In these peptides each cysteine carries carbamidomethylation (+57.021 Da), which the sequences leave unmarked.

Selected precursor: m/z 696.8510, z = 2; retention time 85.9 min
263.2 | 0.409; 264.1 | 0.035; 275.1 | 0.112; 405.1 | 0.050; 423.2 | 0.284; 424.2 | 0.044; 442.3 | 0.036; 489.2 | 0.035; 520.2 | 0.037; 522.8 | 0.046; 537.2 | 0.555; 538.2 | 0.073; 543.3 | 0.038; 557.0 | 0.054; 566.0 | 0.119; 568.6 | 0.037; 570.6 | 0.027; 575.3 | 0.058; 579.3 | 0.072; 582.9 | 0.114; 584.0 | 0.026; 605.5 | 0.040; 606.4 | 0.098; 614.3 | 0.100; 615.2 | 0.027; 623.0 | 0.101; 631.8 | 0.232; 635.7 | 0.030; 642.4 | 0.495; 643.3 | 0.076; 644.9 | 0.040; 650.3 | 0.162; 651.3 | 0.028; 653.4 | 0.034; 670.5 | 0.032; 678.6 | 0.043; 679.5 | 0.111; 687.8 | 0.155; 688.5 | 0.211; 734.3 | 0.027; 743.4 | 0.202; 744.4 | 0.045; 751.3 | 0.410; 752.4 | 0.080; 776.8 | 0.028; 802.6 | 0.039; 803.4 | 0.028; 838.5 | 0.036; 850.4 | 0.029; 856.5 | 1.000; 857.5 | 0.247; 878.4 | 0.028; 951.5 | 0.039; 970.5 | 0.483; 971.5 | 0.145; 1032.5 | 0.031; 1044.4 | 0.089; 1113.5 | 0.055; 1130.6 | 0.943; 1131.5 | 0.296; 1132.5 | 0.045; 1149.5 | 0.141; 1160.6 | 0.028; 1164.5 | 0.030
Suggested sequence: DLGRTVTINCPF
Estimated confidence: 0.99
Runners-up: -
PTMs: only the fixed ones; Formula: C60H97N17O19S; Error: +0.5 ppm; Order not fixed by the main ion series: D1-L2, G3-R4, P11-F12
What each peak is: b8+ at 856.5; b10+ at 1130.6; y4+ at 537.2; b6+ at 642.4; b9+ at 970.5; y6+ at 751.3; y2+ at 263.2; b10+ isotope at 1131.5; y3+ at 423.2; b8+ isotope at 857.5; b7+ at 743.4; y5+ at 650.3; precursor-H2O++ at 687.8; b9+ isotope at 971.5; b10++ at 566.0; y10++ at 582.9; y6+ isotope at 752.4; b6+ isotope at 643.3; y4+ isotope at 538.2; b10-NH3+ at 1113.5; y3-H2O+ at 405.1; b7+ isotope at 744.4; y8+ at 951.5; b5+ at 543.3; y4-NH3+ at 520.2; b8-H2O+ at 838.5; b4+ at 442.3; y10+ at 1164.5; y7+ at 850.4; y5+ isotope at 651.3; y6-NH3+ at 734.3

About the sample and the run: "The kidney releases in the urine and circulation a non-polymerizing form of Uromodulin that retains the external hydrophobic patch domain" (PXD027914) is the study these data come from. The sample analysed here came from Homo sapiens. Recorded for this sample: method: Orbitrap Fusion Lumos, chymotrypsin digest, CID. Digested with chymotrypsin. MS/MS fragmentation: CID. Fragment masses are of low resolution, good to about 0.5 m/z.